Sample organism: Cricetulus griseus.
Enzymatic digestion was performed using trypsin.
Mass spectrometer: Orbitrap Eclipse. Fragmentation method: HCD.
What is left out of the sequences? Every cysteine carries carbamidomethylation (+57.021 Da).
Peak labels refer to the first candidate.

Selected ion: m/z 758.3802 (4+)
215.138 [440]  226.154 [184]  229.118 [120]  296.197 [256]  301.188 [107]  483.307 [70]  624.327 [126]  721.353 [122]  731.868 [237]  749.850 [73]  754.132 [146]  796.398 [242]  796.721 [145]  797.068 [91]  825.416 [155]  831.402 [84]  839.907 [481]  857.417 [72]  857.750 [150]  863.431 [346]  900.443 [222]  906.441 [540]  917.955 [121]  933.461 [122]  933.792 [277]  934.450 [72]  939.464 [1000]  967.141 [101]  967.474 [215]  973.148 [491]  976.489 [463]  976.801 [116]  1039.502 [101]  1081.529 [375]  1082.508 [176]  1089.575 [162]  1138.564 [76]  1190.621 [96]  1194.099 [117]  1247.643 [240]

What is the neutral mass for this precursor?
3029.492 Da, obtained as 4 × (m/z − 1.00728).

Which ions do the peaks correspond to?
976.489 [y(8)], 1089.575 [y(9)], 1190.621 [y(10)], 1247.643 [y(11)], 624.327 [y(11)++], 731.868 [y(13)++], 796.398 [y(14)++], 839.907 [y(15)++], 917.955 [y(17)++], 1081.529 [y(20)++], 721.353 [y(20)+++], 1194.099 [y(22)++], 825.416 [y(23)+++], 863.431 [y(24)+++], 906.441 [y(25)+++], 939.464 [y(26)+++], 973.148 [y(27)+++], 215.138 [b(2)], 831.402 [y(15)-NH3++], 296.197 [b(3)-H2O], 754.132 [parent-NH3++++], 226.154 [int PK], 229.118 [int VE]

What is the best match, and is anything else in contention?
LTVENSPKPETGVSESQGTLGEEEEKKK [0.99]

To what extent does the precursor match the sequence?
The mass error is -4.1 ppm, as the calculated m/z is 758.3833.

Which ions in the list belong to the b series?
b2.